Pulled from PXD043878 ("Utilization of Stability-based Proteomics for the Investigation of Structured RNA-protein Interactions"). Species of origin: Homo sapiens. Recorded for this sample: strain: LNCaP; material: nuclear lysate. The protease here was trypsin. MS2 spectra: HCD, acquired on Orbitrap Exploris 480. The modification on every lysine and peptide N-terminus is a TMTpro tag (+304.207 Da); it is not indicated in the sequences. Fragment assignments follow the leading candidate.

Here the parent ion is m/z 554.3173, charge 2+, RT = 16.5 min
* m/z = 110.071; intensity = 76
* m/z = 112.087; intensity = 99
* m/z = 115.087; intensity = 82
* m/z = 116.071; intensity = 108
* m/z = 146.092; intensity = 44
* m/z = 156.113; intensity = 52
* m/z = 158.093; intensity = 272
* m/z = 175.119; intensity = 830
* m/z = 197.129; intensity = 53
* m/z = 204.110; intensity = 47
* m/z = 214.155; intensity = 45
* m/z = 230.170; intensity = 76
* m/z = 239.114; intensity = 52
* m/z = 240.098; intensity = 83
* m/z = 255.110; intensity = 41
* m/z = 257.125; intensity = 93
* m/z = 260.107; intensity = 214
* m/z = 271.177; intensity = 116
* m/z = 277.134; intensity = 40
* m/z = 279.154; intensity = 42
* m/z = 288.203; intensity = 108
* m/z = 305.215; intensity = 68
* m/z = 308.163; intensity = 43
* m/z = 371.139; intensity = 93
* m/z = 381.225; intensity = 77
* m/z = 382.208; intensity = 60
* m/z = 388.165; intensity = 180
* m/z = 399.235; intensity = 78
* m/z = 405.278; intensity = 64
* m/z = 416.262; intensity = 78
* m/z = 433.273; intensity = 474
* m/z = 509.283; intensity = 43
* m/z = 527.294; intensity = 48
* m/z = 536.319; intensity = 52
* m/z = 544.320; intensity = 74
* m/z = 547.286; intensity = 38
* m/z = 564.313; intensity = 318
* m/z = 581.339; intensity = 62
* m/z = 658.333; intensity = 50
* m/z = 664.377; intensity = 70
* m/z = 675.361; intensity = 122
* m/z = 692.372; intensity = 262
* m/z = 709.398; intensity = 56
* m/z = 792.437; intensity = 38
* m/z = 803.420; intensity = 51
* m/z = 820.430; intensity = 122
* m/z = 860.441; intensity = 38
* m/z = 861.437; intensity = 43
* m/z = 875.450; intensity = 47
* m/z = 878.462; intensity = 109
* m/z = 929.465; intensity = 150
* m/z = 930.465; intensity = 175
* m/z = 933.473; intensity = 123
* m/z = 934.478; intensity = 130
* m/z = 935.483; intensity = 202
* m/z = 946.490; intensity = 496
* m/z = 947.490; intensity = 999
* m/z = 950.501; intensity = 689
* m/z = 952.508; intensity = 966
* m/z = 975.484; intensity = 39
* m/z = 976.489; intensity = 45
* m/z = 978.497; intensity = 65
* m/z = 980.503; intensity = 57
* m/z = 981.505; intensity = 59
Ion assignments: 175.119 [y1+ +R] | 288.203 [y2+ +L] | 416.262 [y3+ +Q] | 544.320 [y4+ +Q] | 564.313 [b3+ +GCV] | 692.372 [b4+ +Q] | 820.430 [b5+ +Q] | 158.093 [y1-NH3+] | 271.177 [y2-NH3+] | 399.235 [y3-NH3+] | 527.294 [y4-NH3+] | 536.319 [a3+] | 664.377 [a4+] | 792.437 [a5+] | 112.087 [Imm-R-NH3] | 305.215 [cleaved tag]
Assignment: GCVQQLR [90%]
Modifications: only the fixed ones
Error: +0.9 ppm
Explained intensity: 27%
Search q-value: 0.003
Precursor neutral mass: 1106.620 Da